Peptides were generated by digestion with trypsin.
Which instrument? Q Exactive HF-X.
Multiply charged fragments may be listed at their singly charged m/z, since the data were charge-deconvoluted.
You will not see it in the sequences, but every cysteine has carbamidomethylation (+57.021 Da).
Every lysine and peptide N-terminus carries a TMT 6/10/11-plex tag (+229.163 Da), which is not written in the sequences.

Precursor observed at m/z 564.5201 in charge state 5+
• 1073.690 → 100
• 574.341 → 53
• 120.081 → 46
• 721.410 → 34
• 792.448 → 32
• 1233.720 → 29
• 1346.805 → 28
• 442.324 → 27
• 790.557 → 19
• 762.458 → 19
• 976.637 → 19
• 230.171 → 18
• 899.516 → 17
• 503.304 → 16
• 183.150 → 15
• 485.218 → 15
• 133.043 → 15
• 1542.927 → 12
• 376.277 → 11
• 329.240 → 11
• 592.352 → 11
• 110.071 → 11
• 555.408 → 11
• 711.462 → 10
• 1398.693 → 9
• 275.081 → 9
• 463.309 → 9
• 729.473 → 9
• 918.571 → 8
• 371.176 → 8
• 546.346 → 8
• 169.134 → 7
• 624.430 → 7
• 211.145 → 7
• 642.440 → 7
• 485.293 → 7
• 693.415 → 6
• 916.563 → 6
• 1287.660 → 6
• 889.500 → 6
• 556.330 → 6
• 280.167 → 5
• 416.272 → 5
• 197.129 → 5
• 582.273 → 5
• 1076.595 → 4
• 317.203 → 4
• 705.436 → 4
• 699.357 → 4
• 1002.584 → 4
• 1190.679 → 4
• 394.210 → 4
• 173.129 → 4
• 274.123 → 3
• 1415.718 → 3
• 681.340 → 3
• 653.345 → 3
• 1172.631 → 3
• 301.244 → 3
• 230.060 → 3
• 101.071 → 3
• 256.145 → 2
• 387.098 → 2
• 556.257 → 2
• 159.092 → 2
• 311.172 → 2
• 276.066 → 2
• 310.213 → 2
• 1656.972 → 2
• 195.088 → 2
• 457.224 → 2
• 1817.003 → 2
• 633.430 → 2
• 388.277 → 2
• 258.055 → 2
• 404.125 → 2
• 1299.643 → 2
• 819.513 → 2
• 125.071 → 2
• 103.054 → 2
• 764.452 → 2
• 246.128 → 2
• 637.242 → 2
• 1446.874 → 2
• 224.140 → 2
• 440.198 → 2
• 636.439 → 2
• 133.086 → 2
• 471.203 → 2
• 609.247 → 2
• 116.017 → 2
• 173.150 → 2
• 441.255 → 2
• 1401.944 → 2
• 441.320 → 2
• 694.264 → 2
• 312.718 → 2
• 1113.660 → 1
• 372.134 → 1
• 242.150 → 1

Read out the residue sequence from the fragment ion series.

In neutral form, the 5+ precursor at m/z 564.5201 has a mass of 2817.564 Da.

In the y series, reading runs from the C-terminus and begins at water plus a proton (19.018):
y1 376.277: +357.259 = K(+229.16)
y3 790.557: +414.280 = perhaps G + K(+229.16) (order unknown)
y4 976.637: +186.080 = W
y5 1073.690: +97.053 = P
y6 1233.720: +160.030 = C(+57.02)
y7 1346.805: +113.085 = L/I
y9 1542.927: +196.122 = perhaps P + V (order unknown)
y10 1656.972: +114.045 = N
y11 1817.003: +160.031 = C(+57.02)
The whole peptide (MH+) lies 1001.57 above the last y ion, matching residues left unassigned

The b ions, taken from the N-terminus, build up from a proton (1.007):
b1 317.203: +316.196 = S with the terminal +229.16
b2 416.272: +99.069 = V
b3 503.304: +87.032 = S
b4 574.341: +71.037 = A
b5 721.410: +147.069 = F
b6 792.448: +71.038 = A
b7 889.500: +97.052 = P
b8 1002.584: +113.084 = L/I

Reading, N- to C-terminus: SVSAFAPLCN(196.122 Da)LCPW(414.280 Da)K (unresolved stretches are given as masses). Read L as L or I.

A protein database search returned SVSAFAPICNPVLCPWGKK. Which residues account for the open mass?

The gap of 196.122 is PV, calculated 196.121.
The gap of 414.280 is GK(tmt), calculated 414.279.
Total: 2817.564 Da calculated, 2817.564 Da from the precursor.

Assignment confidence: high
Explained peaks: {"immonium F": 120.08, "immonium C(cam)": 133.04, "immonium W": 159.09, "internal PV-CO": 169.13, "internal PI-CO": 183.15, "internal PV": 197.13, "internal PI": 211.15, "tag ion": 230.17, "internal IC-CO": 246.13, "internal IC": 274.12, "internal CN": 275.08, "internal PVL": 310.21, "internal NPV": 311.17, "b1+": 317.20, "internal PIC": 371.18, "internal CNP": 372.13, "y1+": 376.28, "a2+": 388.28, "b2+": 416.27, "internal CNPV": 471.20, "internal PICN": 485.22, "b3-H2O+": 485.29, "b3+": 503.30, "a4+": 546.35, "b4-H2O+": 556.33, "b4+": 574.34, "internal PICNP": 582.27, "internal PICNPV": 681.34, "a5+": 693.42, "b5+": 721.41, "a6+": 764.45, "y3+": 790.56, "b6+": 792.45, "b7+": 889.50, "y4+": 976.64, "b8+": 1002.58, "y5+": 1073.69, "y6+": 1233.72, "y7+": 1346.81, "y9+": 1542.93, "y10+": 1656.97, "y11+": 1817.00}